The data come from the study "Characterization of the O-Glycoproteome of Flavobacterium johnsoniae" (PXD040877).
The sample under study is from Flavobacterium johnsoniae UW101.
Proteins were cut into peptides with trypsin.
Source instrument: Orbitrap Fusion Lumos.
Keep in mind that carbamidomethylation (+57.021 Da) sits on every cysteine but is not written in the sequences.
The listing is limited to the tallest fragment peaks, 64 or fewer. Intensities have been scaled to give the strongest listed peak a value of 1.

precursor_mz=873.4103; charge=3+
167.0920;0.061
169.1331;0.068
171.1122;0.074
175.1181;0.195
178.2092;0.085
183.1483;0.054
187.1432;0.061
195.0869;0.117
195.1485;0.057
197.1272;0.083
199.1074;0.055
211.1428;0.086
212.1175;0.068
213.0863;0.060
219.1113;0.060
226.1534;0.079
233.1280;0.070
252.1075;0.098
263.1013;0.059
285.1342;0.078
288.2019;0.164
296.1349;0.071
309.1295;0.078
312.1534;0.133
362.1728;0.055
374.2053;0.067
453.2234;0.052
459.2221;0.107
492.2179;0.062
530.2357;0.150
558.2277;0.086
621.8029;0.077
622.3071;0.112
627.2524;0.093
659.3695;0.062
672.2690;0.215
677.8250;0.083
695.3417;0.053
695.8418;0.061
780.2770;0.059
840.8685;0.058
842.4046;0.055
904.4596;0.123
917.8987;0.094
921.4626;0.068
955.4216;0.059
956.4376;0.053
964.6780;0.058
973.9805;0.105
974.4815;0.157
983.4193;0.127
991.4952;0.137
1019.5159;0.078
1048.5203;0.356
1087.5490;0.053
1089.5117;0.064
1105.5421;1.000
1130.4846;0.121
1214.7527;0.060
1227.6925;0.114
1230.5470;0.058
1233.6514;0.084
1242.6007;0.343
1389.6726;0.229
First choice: FN[+0.9840]TGHNPVDFVFHGGSGSTLEEIR
Confidence: 95%
Share of listed intensity explained: 67%
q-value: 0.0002
Protein: Fructose-bisphosphate aldolase (Fjoh_1463, A5FJW7)
Taxon: Flavobacterium johnsoniae
Ion assignments:
167.0920;0.061 internal GH-CO
169.1331;0.068 internal PV-CO
171.1122;0.074 none
175.1181;0.195 y1
178.2092;0.085 none
183.1483;0.054 none
187.1432;0.061 none
195.0869;0.117 internal GH
195.1485;0.057 none
197.1272;0.083 internal PV
199.1074;0.055 none
211.1428;0.086 none
212.1175;0.068 none
213.0863;0.060 none
219.1113;0.060 none
226.1534;0.079 none
233.1280;0.070 none
252.1075;0.098 internal HN
263.1013;0.059 b2
285.1342;0.078 internal FH
288.2019;0.164 y2
296.1349;0.071 internal TGH
309.1295;0.078 internal GHN
312.1534;0.133 internal PVD
362.1728;0.055 none
374.2053;0.067 none
453.2234;0.052 none
459.2221;0.107 internal PVDF
492.2179;0.062 none
530.2357;0.150 a5
558.2277;0.086 b5
621.8029;0.077 y12²⁺
622.3071;0.112 y12²⁺ iso1
627.2524;0.093 none
659.3695;0.062 y5
672.2690;0.215 b6
677.8250;0.083 none
695.3417;0.053 y13²⁺
695.8418;0.061 y13²⁺ iso1
780.2770;0.059 none
840.8685;0.058 none
842.4046;0.055 none
904.4596;0.123 none
917.8987;0.094 none
921.4626;0.068 none
955.4216;0.059 a9
956.4376;0.053 none
964.6780;0.058 none
973.9805;0.105 y18²⁺
974.4815;0.157 y9-NH3
983.4193;0.127 b9
991.4952;0.137 y9
1019.5159;0.078 none
1048.5203;0.356 y10
1087.5490;0.053 none
1089.5117;0.064 none
1105.5421;1.000 y11
1130.4846;0.121 b10
1214.7527;0.060 none
1227.6925;0.114 none
1230.5470;0.058 none
1233.6514;0.084 none
1242.6007;0.343 y12
1389.6726;0.229 y13